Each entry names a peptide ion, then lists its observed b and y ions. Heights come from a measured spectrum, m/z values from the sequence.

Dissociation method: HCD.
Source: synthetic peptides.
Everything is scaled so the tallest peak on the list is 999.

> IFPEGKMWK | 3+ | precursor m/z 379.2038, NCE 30
147.113 250 y1
261.160 90 b2
325.178 20 y5++
333.192 250 y2
438.226 999 y7++
464.233 160 y3
511.760 80 y8++
592.328 30 y4
649.349 400 y5
778.392 480 y6
875.444 100 y7

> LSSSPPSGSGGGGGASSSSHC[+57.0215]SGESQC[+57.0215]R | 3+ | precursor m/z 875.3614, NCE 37
175.119 170 y1
201.123 340 b2
288.155 20 b3
335.150 130 y2
375.187 30 b4
463.208 70 y3
472.240 10 b5
492.187 20 y8++
550.240 420 y4
560.717 270 y9++
604.233 90 y10++
647.749 60 y11++
679.283 90 y5
691.265 90 y12++
734.781 140 y13++
736.304 390 y6
770.299 70 y14++
798.810 80 y15++
800.378 20 b9
823.336 769 y7
827.321 100 y16++
855.831 100 y17++
884.342 120 y18++
912.853 270 y19++
956.369 160 y20++
983.367 999 y8
984.880 250 y21++
1028.396 300 y22++
1076.922 549 y23++
1120.426 330 y9
1125.448 509 y24++
1168.964 20 y25++
1207.458 220 y10
1212.480 10 y26++
1294.490 190 y11
1381.522 140 y12
1468.554 140 y13
1539.591 40 y14
1596.613 30 y15
1653.634 40 y16
1710.656 30 y17
1824.698 20 y19
1968.752 20 y21

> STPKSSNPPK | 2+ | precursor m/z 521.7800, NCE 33
147.113 70 y1
189.087 140 b2
244.166 130 y2
341.218 320 y3
379.214 50 y7++
427.740 999 y8++
478.264 40 y9++
542.293 40 y5
629.325 470 y6
702.342 80 b7
757.420 160 y7
799.394 40 b8
854.473 410 y8

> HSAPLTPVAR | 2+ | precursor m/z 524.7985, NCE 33
175.119 150 y1
225.098 629 b2
296.135 170 b3
377.235 40 y7++
442.277 80 y4
506.272 20 b5
543.325 60 y5
753.462 999 y7
824.499 599 y8
911.531 749 y9

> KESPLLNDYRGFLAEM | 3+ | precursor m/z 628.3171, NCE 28
150.058 679 y1
173.092 40 b3++
258.145 30 b2
279.101 100 y2
345.177 40 b3
350.138 40 y3
463.222 10 y4
555.314 70 b5
608.820 40 b10++
637.330 40 b11++
668.398 50 b6
710.865 240 b12++
767.407 519 b13++
802.925 899 b14++
823.413 20 y7
867.446 999 b15++
897.468 60 b8

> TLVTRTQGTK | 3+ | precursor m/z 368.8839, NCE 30
147.113 150 y1
215.139 130 b2
248.160 50 y2
305.182 50 y3
345.698 10 y6++
396.222 280 y7++
445.756 999 y8++
502.298 170 y9++
534.288 20 y5
690.389 30 y6
791.437 80 y7
857.484 10 b8

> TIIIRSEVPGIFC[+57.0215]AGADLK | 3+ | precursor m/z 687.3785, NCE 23
147.113 30 y1
215.139 170 b2
260.197 80 y2
328.223 30 b3
367.679 40 y7++
375.224 10 y3
407.245 40 b7++
441.213 180 y8++
456.779 70 b8++
497.755 20 y9++
503.282 110 y5
505.306 20 b9++
533.816 70 b10++
574.320 120 y6
574.792 999 y11++
590.358 160 b11++
597.408 10 b5
624.326 50 y12++
663.893 70 b12++
734.350 200 y7
743.908 20 b13++
810.414 40 y15++
813.483 130 b7
866.956 80 y16++
881.419 360 y8
912.551 709 b8
923.498 599 y17++
994.503 20 y9
1051.524 90 y10
1066.625 150 b10
1148.577 190 y11
1179.710 140 b11
1326.778 10 b12

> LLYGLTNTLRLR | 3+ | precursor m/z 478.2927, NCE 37
175.119 170 y1
227.175 110 b2
279.198 10 y4++
288.203 50 y2
329.722 20 y5++
386.743 30 y6++
437.267 110 y7++
493.809 100 y8++
522.320 500 y9++
557.388 20 y4
603.851 999 y10++
658.436 20 y5
660.393 190 y11++
661.392 20 b6
772.479 40 y6
873.526 50 y7
1043.632 20 y9

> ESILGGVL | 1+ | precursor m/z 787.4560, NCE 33
132.102 45 y1
217.082 298 b2
231.170 75 y2
330.166 999 b3
345.213 104 y4
443.250 224 b4
458.297 268 y5
557.293 298 b6
656.361 194 b7

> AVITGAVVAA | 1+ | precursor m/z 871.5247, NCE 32
161.092 20 y2
171.113 170 b2
260.160 40 y3
284.197 110 b3
385.245 130 b4
442.266 300 b5
513.303 999 b6
612.372 569 b7
711.440 110 b8
782.477 40 b9